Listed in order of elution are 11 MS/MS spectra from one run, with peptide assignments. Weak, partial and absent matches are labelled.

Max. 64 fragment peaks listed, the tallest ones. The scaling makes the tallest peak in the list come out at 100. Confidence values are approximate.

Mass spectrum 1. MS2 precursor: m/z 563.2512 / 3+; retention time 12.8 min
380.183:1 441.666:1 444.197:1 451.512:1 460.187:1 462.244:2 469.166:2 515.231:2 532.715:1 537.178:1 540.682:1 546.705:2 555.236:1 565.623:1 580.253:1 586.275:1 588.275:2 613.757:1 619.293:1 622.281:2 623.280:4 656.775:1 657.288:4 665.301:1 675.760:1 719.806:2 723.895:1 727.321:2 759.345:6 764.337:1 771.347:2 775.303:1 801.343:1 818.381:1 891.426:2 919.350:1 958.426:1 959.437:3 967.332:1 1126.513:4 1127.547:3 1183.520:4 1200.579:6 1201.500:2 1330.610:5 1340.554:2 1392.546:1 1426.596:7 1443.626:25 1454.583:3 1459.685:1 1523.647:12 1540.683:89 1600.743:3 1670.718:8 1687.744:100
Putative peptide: FPNQ[+0.9840]NQAQHC[+57.0215]WTR
Match confidence: 0.60
Alternative assignments: FPNQN[+0.9840]QAQHC[+57.0215]WTR (0.20); FPNQNQ[+0.9840]AQHC[+57.0215]WTR (0.15); FPN[+0.9840]QNQAQHC[+57.0215]WTR (0.05)
The fragments leave the site open.
Observed mass: 1686.732 Da
Identified fragments under the best match: y3 = 462.244 | y4 = 622.281 | y5 = 759.345 | y6^2 = 444.197 | y7 = 958.426 | y10^2 = 665.301 | y11 = 1443.626 | y12 = 1540.683 | b7 = 801.343 | b10^2 = 613.757 | y9-17 = 1183.520 | y10-17^2 = 656.775 | y11-17 = 1426.596 | y12-17 = 1523.647 | precursor = 1687.744

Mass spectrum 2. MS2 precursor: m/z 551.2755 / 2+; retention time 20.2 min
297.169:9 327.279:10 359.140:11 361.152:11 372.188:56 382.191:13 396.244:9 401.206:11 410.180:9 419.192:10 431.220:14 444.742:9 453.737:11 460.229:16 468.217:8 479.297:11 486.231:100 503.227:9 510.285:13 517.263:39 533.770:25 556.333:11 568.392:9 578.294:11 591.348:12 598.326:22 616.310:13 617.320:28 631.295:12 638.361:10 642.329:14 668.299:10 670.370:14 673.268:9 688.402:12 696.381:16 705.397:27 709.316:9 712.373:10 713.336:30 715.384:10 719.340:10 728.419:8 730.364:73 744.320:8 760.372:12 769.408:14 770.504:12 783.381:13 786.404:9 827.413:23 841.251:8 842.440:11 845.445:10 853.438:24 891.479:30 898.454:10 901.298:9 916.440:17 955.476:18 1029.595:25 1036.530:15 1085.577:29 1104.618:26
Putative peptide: VSC[+57.0215]LGVNPAGQ
Match confidence: 0.99
PTMs: carbamidomethylation on C3 | Precursor error: +7.3 ppm | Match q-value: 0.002 | Observed mass: 1100.536 Da
Identified fragments: y4 = 372.188 | y5 = 486.231 | y7 = 642.329 | b4 = 460.229 | b6 = 616.310 | b7 = 730.364 | b8 = 827.413 | b9 = 898.454 | b10 = 955.476 | b7-17 = 713.336

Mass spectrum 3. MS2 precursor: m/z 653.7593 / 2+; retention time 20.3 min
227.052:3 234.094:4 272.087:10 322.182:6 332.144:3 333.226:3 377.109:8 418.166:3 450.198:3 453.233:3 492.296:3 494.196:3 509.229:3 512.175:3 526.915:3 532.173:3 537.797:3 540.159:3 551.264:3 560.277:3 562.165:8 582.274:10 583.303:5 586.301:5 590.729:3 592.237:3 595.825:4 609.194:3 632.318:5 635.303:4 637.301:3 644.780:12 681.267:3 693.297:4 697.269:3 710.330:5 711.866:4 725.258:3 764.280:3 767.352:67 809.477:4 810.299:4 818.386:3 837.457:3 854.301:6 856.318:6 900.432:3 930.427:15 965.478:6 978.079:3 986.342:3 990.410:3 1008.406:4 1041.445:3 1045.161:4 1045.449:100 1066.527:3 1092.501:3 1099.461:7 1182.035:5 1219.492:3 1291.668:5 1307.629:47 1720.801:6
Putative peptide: SC[+71.0371]DYGQEMFR
Match confidence: 0.90
PTMs: propionamide on C2 | Precursor error: -5.9 ppm | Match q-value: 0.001 | Observed mass: 1305.504 Da
Identified fragments: y2 = 322.182 | y3 = 453.233 | y4 = 582.274 | y5 = 710.330 | y6 = 767.352 | y7 = 930.427 | y8 = 1045.449 | y9 = 1219.492 | b3 = 377.109 | b6 = 725.258 | b7 = 854.301 | y5-17 = 693.297 | a2 = 234.094

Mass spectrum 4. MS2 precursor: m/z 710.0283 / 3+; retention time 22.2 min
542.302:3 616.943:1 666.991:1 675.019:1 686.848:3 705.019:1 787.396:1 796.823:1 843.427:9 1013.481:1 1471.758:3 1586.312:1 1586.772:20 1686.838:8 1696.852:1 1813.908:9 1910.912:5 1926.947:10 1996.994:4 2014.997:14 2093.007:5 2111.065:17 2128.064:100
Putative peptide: ISNQVDVSNLRDPETDAVR
Match confidence: 0.90
PTMs: none | Precursor error: +3.5 ppm | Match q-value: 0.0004 | Observed mass: 2127.063 Da
Identified fragments: y7 = 787.396 | y12^2 = 686.848 | y13 = 1471.758 | y14 = 1586.772 | y16 = 1813.908 | y18 = 2014.997 | b5 = 542.302 | b8 = 843.427 | y17-17 = 1910.912 | y18-18 = 1996.994 | precursor = 2128.064

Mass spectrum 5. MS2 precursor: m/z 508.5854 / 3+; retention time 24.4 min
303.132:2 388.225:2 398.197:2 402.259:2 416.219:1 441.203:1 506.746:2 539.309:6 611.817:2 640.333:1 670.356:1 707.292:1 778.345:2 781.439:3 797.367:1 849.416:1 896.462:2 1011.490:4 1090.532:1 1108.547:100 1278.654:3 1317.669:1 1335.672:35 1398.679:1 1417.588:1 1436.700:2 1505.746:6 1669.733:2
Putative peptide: STGGIPDDLEHAVGR
Match confidence: 0.99
PTMs: none | Precursor error: -2.1 ppm | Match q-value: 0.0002 | Observed mass: 1522.734 Da
Identified fragments: y5 = 539.309 | y7 = 781.439 | y8 = 896.462 | y9 = 1011.490 | y10 = 1108.547 | y12 = 1278.654 | y13 = 1335.672 | b4 = 303.132 | b5 = 416.219 | y10-18 = 1090.532 | y13-18 = 1317.669 | a5 = 388.225 | internal IPDD = 441.203

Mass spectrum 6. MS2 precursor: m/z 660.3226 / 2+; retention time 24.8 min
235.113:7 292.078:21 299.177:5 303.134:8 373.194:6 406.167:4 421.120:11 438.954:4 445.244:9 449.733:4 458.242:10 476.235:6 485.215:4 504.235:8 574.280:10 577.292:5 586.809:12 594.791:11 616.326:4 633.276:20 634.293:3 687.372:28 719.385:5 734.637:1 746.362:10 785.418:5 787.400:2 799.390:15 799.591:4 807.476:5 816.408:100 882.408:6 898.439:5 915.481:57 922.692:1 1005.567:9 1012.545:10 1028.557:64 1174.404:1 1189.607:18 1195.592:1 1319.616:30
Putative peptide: MC[+57.0215]LVEIENSPK
Match confidence: 0.99
PTMs: carbamidomethylation on C2 | Precursor error: +3.4 ppm | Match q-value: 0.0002 | Observed mass: 1318.631 Da
Identified fragments: y4 = 445.244 | y5 = 574.280 | y6 = 687.372 | y7 = 816.408 | y8 = 915.481 | y8^2 = 458.242 | y9 = 1028.557 | y10^2 = 594.791 | b2 = 292.078 | b4 = 504.235 | b5 = 633.276 | b6 = 746.362 | y7-17 = 799.390 | y8-17 = 898.439 | y8-17^2 = 449.733 | a4 = 476.235

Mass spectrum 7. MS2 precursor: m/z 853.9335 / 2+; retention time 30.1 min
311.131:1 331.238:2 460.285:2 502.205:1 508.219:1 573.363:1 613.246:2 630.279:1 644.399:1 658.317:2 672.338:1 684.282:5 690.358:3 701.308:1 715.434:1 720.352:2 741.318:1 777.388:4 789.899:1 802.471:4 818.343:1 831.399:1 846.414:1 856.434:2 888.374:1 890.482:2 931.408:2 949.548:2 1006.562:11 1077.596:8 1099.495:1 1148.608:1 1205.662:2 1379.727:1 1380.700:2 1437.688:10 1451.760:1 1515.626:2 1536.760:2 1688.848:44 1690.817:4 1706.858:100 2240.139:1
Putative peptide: QQAC[+71.0371]QAGFSAALELAK
Match confidence: 0.75
Observed mass: 1705.852 Da
Identified fragments: y3 = 331.238 | y4 = 460.285 | y5 = 573.363 | y6 = 644.399 | y7 = 715.434 | y8 = 802.471 | y9 = 949.548 | y10 = 1006.562 | y11 = 1077.596 | y12 = 1205.662 | y13 = 1379.727 | y13^2 = 690.358 | y15^2 = 789.899 | b4 = 502.205 | b5 = 630.279 | b6 = 701.308 | b3-17 = 311.131 | b5-17 = 613.246 | b6-17 = 684.282 | b8-17 = 888.374 | precursor = 1706.858

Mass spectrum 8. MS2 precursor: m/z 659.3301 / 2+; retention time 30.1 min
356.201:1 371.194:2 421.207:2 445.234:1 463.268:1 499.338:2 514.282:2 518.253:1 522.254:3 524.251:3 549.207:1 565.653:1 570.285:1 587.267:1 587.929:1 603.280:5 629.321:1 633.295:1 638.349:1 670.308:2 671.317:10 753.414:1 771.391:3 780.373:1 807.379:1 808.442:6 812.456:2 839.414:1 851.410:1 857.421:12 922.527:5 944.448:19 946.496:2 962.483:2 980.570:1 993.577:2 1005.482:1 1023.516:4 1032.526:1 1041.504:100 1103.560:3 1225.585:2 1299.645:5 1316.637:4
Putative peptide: LYPSSVFDAYR
Match confidence: 0.99
PTMs: none | Precursor error: +4.2 ppm | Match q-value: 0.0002 | Observed mass: 1316.646 Da
Identified fragments: y4 = 524.251 | y5 = 671.317 | y7 = 857.421 | y8 = 944.448 | y9 = 1041.504 | y7-18 = 839.414 | b3-18 = 356.201 | b6-18 = 629.321 | internal PSSV = 371.194 | internal SSVF = 421.207 | internal PSSVFD = 633.295

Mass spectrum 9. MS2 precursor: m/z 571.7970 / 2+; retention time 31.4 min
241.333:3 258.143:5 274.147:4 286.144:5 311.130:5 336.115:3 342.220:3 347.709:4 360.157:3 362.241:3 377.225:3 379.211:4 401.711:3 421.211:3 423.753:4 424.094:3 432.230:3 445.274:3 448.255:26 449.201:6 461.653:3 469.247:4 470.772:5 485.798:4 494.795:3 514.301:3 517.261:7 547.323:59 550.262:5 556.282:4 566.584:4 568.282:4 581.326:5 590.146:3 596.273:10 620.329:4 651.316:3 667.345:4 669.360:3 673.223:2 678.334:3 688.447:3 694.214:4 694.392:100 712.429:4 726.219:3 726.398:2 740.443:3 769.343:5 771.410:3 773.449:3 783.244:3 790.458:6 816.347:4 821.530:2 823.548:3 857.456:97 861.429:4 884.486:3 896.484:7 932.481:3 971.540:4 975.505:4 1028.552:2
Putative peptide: N[+0.9840]GLYFVATTR
Match confidence: 0.55
Observed mass: 1141.579 Da
Identified fragments: y4 = 448.255 | y5 = 547.323 | y6 = 694.392 | y7 = 857.456 | b3 = 286.144 | b4 = 449.201 | b5 = 596.273 | a3 = 258.143 | a4 = 421.211 | a5 = 568.282

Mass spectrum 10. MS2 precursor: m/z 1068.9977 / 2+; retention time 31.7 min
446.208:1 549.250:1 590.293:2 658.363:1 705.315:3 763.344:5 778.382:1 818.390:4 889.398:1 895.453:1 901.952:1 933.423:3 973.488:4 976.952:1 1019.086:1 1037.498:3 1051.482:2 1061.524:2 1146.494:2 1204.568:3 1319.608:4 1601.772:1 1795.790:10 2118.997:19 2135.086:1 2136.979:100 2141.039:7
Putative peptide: ANM[+15.9949]LMQLDGSSPIC[+71.0371]EDIGR
Match confidence: 0.35
Observed mass: 2135.981 Da
Identified fragments: y6 = 763.344 | y8 = 973.488 | y11 = 1204.568 | y12 = 1319.608 | b4 = 446.208 | b6 = 705.315 | b7 = 818.390 | b8 = 933.423 | b11-18 = 1146.494 | precursor = 2136.979

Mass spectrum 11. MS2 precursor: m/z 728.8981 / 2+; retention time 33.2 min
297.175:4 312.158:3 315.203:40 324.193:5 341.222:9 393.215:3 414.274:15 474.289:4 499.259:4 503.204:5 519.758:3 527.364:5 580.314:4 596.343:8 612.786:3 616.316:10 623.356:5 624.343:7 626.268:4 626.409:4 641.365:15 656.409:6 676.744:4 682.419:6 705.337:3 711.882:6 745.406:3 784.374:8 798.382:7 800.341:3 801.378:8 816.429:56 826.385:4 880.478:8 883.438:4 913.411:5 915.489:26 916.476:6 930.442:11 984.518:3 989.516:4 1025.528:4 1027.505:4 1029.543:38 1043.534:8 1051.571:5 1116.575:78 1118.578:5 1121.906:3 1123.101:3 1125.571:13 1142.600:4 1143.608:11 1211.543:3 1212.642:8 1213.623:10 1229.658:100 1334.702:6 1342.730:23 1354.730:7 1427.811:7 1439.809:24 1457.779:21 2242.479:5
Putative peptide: NILSNVC[+57.0215]Q[+0.9840]LVPAK
Match confidence: 0.99
PTMs: carbamidomethylation on C7 and deamidation on Q8 | Precursor error: +4.2 ppm | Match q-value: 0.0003 | Observed mass: 1455.782 Da
Identified fragments: y3 = 315.203 | y4 = 414.274 | y5 = 527.364 | y6 = 656.409 | y7 = 816.429 | y8 = 915.489 | y9 = 1029.543 | y10 = 1116.575 | y11 = 1229.658 | y12 = 1342.730 | b3 = 341.222 | b6 = 641.365 | b7 = 801.378 | b8 = 930.442 | b9 = 1043.534 | b10 = 1142.600 | y11-17 = 1212.642 | b3-17 = 324.193 | b6-18 = 623.356 | b6-17 = 624.343 | b7-17 = 784.374 | b8-17 = 913.411 | b9-18 = 1025.528 | b10-17 = 1125.571

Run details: The sample was obtained from Phytophthora nicotianae. Peptides were produced with trypsin as the protease. Which instrument? timsTOF Pro.